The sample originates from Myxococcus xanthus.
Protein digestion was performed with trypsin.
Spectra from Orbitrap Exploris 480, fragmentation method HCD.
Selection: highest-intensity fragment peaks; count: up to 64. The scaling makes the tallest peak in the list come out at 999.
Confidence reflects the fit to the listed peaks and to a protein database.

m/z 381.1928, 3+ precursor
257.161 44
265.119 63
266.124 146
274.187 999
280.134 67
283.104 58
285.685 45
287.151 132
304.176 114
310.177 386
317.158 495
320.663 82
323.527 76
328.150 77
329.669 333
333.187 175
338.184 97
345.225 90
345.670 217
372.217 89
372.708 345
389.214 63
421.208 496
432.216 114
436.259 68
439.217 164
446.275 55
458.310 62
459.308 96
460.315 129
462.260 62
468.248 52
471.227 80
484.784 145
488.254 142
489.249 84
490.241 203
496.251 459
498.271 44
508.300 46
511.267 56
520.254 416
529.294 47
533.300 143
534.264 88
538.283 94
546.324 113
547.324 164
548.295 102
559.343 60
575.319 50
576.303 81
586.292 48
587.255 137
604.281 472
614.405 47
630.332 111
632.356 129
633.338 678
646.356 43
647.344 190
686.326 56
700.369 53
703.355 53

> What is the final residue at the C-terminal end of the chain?
Lysine (K).

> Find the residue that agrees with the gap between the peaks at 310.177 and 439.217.
It works out to 129.040, which fits glutamate (E) (residue mass 129.043).

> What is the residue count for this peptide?
The peptide has 9 residues.

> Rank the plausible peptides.
* FREGNVEYK (99%)

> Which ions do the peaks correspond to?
{"280.134": "y7 3+", "287.151": "b2-NH3", "304.176": "b2", "310.177": "y2", "421.208": "y3-H2O", "439.217": "y3", "490.241": "b4", "538.283": "y4", "587.255": "b5-NH3", "604.281": "b5", "686.326": "b6-NH3", "703.355": "b6"}